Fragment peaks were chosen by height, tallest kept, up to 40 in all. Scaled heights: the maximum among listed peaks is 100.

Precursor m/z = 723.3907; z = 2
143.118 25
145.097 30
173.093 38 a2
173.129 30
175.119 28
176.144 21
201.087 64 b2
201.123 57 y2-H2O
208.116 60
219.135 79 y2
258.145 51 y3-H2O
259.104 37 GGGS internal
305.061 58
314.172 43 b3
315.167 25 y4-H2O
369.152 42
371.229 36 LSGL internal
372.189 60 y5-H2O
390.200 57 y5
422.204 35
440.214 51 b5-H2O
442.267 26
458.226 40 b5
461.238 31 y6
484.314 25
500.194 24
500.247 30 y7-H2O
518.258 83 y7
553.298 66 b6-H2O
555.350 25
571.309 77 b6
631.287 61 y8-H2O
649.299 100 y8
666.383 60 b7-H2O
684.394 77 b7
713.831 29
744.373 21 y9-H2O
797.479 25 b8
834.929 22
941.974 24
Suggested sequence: EALSGLLIMGAGGGSL
Confidence: 0.99
Mods: none | Calculated monoisotopic mass: 1444.7596 Da | Matched intensity: 72% | Bonds covered: 10 of 15 | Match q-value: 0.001 | Neutral mass: 1444.767 Da | Cleavage: one end was not made by the enzyme

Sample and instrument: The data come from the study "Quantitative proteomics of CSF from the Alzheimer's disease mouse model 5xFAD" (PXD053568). This one is from Mus musculus. Proteins were cut into peptides with trypsin. Note that the data were acquired on Q Exactive HF with HCD fragmentation.